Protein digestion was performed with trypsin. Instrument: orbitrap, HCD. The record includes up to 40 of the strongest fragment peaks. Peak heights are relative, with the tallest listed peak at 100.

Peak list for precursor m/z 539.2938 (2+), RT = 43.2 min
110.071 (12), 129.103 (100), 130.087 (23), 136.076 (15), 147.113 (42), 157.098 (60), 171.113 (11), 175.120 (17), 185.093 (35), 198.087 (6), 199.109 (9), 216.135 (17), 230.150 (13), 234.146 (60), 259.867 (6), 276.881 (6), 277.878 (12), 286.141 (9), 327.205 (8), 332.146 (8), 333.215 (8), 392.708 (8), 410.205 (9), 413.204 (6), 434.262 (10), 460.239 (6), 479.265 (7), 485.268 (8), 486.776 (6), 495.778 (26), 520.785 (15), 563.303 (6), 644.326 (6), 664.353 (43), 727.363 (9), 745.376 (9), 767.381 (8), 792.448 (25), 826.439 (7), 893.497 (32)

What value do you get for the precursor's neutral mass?
It comes to 1076.573 Da, via (m/z − 1.00728) × 2.

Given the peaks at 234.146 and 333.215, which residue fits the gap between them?
The step is 99.069; valine (V) has residue mass 99.068 and matches it.

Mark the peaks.
129.10,y1-H2O
130.09,y1-NH3
147.11,y1
157.10,a2
171.11,int(PT-CO)
185.09,b2
199.11,int(PT)
216.14,y2-H2O
230.15,int(TK)
234.15,y2
286.14,b3
327.21,int(PTK)
332.15,int(TET)
333.22,y3
434.26,y4
460.24,int(TKTE)
486.78,y9-H2O^2+
495.78,y9^2+
563.30,y5
644.33,b6
664.35,y6
727.36,b7-H2O
745.38,b7
792.45,y7
826.44,b8-H2O
893.50,y8

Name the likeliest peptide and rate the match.
SPTKTETVSK
Estimated confidence: high
Runners-up: none found

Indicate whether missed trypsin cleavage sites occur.
No cut occurred after K4, so the count is 1.